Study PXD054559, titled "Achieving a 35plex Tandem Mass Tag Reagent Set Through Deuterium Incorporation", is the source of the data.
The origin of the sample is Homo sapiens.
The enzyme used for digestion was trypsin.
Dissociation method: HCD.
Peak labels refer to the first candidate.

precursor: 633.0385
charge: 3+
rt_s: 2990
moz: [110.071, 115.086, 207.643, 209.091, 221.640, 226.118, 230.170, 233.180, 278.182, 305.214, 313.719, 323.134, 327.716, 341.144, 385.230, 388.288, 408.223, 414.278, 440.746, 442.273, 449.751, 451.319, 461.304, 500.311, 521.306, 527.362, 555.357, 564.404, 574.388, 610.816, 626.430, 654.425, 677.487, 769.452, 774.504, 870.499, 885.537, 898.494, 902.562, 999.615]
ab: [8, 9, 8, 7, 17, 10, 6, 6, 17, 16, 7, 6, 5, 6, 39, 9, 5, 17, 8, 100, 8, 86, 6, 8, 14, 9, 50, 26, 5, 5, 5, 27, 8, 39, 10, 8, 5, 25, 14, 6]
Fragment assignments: 451.319 -> y1 +K[+304.2071], 564.404 -> y2 +I, 677.487 -> y3 +L, 774.504 -> y4 +N[-17.0265], 902.562 -> y5 +Q, 999.615 -> y6 +P, 500.311 -> y6^2+, 442.273 -> b1 +[+304.2071]-H, 221.640 -> b1^2+, 555.357 -> b2 +L, 278.182 -> b2^2+, 654.425 -> b3 +V, 327.716 -> b3^2+, 769.452 -> b4 +D, 385.230 -> b4^2+, 898.494 -> b5 +E, 449.751 -> b5^2+, 610.816 -> b8^2+ +PQN[-17.0265], 885.537 -> y5-17, 440.746 -> b5-18^2+, 414.278 -> a1, 527.362 -> a2, 626.430 -> a3, 870.499 -> a5, 226.118 -> int(PQ), 323.134 -> int(PQN[-17.0265]), 110.071 -> imm. H, 305.214 -> intact tag
Candidate peptides:
* [+304.2071]-HLVDEPQN[-17.0265]LIK[+304.2071]	0.55
* [+304.2071]-HLVDEPQ[-17.0265]NLIK[+304.2071]	0.20
* something unlisted	0.25
Neutral mass: 1896.094 Da